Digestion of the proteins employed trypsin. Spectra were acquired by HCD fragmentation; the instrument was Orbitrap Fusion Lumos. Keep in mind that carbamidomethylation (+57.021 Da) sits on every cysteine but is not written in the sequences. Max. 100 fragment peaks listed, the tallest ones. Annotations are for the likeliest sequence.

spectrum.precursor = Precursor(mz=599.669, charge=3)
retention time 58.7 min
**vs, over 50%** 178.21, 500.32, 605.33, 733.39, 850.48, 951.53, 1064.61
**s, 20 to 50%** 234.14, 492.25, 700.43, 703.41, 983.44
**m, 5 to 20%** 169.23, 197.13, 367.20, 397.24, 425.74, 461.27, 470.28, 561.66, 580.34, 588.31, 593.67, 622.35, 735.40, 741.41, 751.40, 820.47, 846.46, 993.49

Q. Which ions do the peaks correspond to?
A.
m/z 951.53: y7
m/z 850.48: y6
m/z 605.33: b5
m/z 1064.61: y8
m/z 733.39: b6
m/z 703.41: y5
m/z 492.25: b4
m/z 234.14: y2
m/z 846.46: b7
m/z 470.28: int. K[+114.0429]QV
m/z 593.67: parent-H2O+++
m/z 425.74: y6++
m/z 588.31: b5-NH3
m/z 367.20: b6++
m/z 461.27: y4

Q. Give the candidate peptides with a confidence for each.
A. KYEAIQLTFK[+114.0429]QVSK (almost certain, 99%)

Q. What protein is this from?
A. Structural maintenance of chromosomes protein 3 (SMC3, Q9UQE7), residues 1025 to 1038.